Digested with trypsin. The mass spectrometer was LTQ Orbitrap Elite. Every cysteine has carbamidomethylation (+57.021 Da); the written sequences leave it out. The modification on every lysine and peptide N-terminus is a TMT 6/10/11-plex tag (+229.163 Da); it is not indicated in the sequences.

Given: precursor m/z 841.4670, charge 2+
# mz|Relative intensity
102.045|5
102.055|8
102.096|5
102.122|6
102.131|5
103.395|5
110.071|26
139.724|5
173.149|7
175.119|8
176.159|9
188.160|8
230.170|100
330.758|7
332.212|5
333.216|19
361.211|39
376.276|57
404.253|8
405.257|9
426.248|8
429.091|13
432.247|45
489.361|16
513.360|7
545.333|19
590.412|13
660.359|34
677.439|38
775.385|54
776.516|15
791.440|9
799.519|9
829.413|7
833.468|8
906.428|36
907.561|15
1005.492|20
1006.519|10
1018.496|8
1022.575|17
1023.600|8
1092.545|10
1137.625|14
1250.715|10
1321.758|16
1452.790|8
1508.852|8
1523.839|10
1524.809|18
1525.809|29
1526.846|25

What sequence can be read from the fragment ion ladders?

The precursor ion (m/z 841.4670, charge 2+) has a neutral mass of 1680.919 Da.

y ions, from the C-terminus, starting at water plus a proton (19.018):
y1 376.276: +357.258 = K(+229.16)
y2 489.361: +113.085 = L/I
y3 590.412: +101.051 = T
y4 677.439: +87.027 = S
y5 776.516: +99.077 = V
y6 907.561: +131.045 = M
y7 1022.575: +115.014 = D
How far from the last y ion to MH+? 659.35 = a gap that this step does not resolve

From the N-terminus, the b series, with one proton (1.007) as its origin:
b1 361.211: +360.204 = M with the terminal +229.16
b2 432.247: +71.036 = A
b3 545.333: +113.086 = L/I
b4 660.359: +115.026 = D
b5 775.385: +115.026 = D
b6 906.428: +131.043 = M
b7 1005.492: +99.064 = V

Result: MALDDMVSTLK, 1680.920 Da (calculated). The steps do not tell L from I, so the letters chosen there are not shown by the ladders.

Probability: 99%
Explained peaks: 230.170 = tag ion | 333.216 = a1+ | 361.211 = b1+ | 376.276 = y1+ | 404.253 = a2+ | 432.247 = b2+ | 489.361 = y2+ | 545.333 = b3+ | 590.412 = y3+ | 660.359 = b4+ | 677.439 = y4+ | 775.385 = b5+ | 776.516 = y5+ | 906.428 = b6+ | 907.561 = y6+ | 1005.492 = b7+ | 1022.575 = y7+